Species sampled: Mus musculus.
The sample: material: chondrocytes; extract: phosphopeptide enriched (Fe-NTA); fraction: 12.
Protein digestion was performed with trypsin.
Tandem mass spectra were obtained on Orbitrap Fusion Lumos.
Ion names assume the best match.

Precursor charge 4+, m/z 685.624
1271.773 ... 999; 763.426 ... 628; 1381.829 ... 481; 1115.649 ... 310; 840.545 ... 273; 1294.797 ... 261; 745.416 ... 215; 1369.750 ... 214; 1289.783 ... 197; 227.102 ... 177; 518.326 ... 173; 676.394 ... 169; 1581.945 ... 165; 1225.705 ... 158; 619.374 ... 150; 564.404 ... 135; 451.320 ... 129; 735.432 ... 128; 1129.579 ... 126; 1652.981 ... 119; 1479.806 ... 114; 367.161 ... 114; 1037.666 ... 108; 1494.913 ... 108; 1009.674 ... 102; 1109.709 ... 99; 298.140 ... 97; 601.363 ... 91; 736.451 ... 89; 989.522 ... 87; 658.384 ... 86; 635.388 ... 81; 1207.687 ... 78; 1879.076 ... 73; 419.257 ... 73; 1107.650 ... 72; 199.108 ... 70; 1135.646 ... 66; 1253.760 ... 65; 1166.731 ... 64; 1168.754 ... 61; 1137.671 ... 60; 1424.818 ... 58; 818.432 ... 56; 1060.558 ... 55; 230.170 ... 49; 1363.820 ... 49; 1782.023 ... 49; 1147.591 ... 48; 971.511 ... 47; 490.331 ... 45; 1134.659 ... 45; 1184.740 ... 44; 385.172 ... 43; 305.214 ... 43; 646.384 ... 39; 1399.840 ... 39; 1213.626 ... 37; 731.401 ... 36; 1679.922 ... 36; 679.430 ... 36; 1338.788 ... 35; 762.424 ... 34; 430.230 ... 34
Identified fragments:
ion	m/z
y1	451.320
y2	564.404
y3	679.430
y4	736.451
y5	1168.754
y8	1479.806
y10	1679.922
b2	419.257
b3	518.326
b4	619.374
b5	676.394
b6	763.426
b8	989.522
b9	1060.558
b10	1147.591
y7-H3PO4	1294.797
y8-H3PO4	1381.829
y8-H2O²⁺	731.401
y9-H3PO4	1494.913
y10-H3PO4	1581.945
y11-H3PO4	1652.981
y12-H3PO4	1782.023
y13-H3PO4	1879.076
b4-H2O	601.363
b5-H2O	658.384
b6-H2O	745.416
b8-H2O	971.511
b10-H2O	1129.579
a3	490.331
a6	735.432
int(PE-CO)	199.108
int(PE)	227.102
int(PEA)	298.140
int(SPEA)	385.172
whole tag	305.214
Candidate: (tmtpro)-GGVTGSPEASISGS(ph)K(tmtpro)GDLK(tmtpro)
Chance of being right: 75%
Alternatives: (tmtpro)-GGVTGSPEASIS(ph)GSK(tmtpro)GDLK(tmtpro) - 20%
Taxon: Mus musculus
Observed mass: 2738.467 Da